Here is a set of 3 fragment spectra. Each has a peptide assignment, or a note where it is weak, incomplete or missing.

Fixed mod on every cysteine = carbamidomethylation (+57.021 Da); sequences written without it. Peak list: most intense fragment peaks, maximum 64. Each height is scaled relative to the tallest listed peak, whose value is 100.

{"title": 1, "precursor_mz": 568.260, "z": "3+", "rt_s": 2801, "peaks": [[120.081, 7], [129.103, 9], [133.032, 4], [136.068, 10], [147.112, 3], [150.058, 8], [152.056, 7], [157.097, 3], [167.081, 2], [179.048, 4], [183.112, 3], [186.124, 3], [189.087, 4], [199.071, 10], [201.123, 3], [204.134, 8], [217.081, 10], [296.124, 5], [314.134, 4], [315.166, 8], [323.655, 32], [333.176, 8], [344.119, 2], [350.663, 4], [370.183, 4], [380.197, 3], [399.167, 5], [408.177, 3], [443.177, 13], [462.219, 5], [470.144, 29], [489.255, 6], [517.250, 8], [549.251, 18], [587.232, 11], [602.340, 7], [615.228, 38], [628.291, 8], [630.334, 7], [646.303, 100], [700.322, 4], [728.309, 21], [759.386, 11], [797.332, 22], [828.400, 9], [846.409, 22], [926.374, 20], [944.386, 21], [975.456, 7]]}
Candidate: RSS(ph)GFISELPSEEGK
Estimated confidence: 50%
Other candidates: RS(ph)SGFISELPSEEGK (45%)
The fragments leave the site open.
Ions assigned for the first candidate: immonium F (120.081); y1-H2O (129.103); y1 (147.112); int IS-H2O (183.112); y2-H2O (186.124); int SE-CO (189.087); int SE-H2O (199.071); int IS (201.123); y2 (204.134); int SE (217.081); int PSE-H2O (296.124); int PSE (314.134); y3-H2O (315.166); y6²⁺ (323.655); y3 (333.176); b4-H3PO4 (370.183); y7²⁺ (380.197); b7-H2O²⁺ (399.167); b7²⁺ (408.177); int PSEE (443.177); y4 (462.219); b5-H3PO4 (517.250); y5 (549.251); a5 (587.232); b5 (615.228); y6-H2O (628.291); b6-H3PO4 (630.334); y6 (646.303); b6 (728.309); y7 (759.386); b7-H2O (797.332); b8-H3PO4 (846.409); b8-H2O (926.374); b8 (944.386); y9 (975.456)

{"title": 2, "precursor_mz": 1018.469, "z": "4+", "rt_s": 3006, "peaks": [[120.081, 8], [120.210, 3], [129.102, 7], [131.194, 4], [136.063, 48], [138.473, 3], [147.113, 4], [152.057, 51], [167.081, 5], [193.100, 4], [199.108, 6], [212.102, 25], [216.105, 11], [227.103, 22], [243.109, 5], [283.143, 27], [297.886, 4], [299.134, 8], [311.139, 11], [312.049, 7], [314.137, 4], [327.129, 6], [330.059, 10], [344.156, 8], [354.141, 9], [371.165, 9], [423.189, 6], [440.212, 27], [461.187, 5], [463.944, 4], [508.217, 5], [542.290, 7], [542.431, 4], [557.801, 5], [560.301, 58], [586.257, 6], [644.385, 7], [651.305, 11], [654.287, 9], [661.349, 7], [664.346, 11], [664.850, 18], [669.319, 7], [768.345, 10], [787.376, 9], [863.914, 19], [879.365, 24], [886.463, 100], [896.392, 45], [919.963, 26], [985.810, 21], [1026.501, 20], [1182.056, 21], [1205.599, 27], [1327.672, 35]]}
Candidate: FYSQQNQPNLDTQSGPESLLNSQS(ph)PESKPQTPSQTK
Estimated confidence: 70%
Other candidates: FYSQQNQPNLDTQSGPESLLNS(ph)QSPESKPQTPSQTK (15%)
The fragments leave the site open.
Ions assigned for the first candidate: immonium F (120.081); y1-H2O (129.102); y1 (147.113); int TP (199.108); int PN (212.102); int PE (227.103); int QN (243.109); a2 (283.143); b2 (311.139); int PES (314.137); int SQQ (344.156); int QQN (371.165); int PNLD (440.212); b4-H2O (508.217); y5-H2O (542.290); y5 (560.301); b5 (654.287); y6 (661.349); y12²⁺ (664.346); int PNLDTQ (669.319); b6 (768.345); b7-NH3 (879.365); y8 (886.463); b7 (896.392); y17-H3PO4²⁺ (919.963); y21²⁺ (1182.056); y12 (1327.672)

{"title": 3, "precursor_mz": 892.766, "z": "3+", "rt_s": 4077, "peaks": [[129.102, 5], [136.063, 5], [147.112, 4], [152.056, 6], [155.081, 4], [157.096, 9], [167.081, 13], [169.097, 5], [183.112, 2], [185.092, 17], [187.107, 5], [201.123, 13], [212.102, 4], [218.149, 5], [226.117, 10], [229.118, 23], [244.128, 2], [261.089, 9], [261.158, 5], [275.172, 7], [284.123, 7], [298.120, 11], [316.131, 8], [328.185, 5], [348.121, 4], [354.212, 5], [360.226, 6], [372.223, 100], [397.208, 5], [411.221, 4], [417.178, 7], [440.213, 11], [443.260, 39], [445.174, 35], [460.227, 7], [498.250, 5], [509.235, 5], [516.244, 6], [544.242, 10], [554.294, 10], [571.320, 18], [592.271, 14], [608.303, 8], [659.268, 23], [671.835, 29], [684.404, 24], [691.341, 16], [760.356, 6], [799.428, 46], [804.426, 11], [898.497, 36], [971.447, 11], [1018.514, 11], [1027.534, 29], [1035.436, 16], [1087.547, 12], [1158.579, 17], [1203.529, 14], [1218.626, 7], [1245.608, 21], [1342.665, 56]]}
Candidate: VEVTS(ph)PNLDVSLPSMEVDIQAPGAK
Estimated confidence: 80%
Other candidates: VEVT(ph)SPNLDVSLPSMEVDIQAPGAK (15%)
The fragments leave the site open.
Ions assigned for the first candidate: y1-H2O (129.102); y1 (147.112); int PG (155.081); int PS-CO (157.096); int PS-H2O (167.081); int AP (169.097); int PS (185.092); int VS (187.107); a2 (201.123); int PN (212.102); y2 (218.149); int APG (226.117); b2 (229.118); int ME (261.089); y3 (275.172); int PSM-H2O (298.120); int PSM (316.131); b3 (328.185); int SME (348.121); y4-H2O (354.212); y4 (372.223); b4-H2O (411.221); int PNLD (440.213); y5 (443.260); int PSME (445.174); b5-H3PO4 (498.250); int PSMEV (544.242); y6-NH3 (554.294); y6 (571.320); int PSMEVD (659.268); y13²⁺ (671.835); y7 (684.404); y8 (799.428); y9 (898.497); y10 (1027.534); b9 (1035.436); y11 (1158.579); b11-H2O (1203.529); y12 (1245.608); y13 (1342.665)

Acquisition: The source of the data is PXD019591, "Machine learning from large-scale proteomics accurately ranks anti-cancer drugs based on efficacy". The sample under study is from Homo sapiens. Urea lysis, trypsin digestion, Oasis HLB desalting, TiO2 phosphopeptide enrichment; LC-MS/MS on Dionex UltiMate 3000 with Q Exactive Plus, 60 min gradient, data-dependent HCD acquisition. Sample details: material: cancer cell line. Peptides were produced with trypsin as the protease. Data acquired on Q Exactive Plus.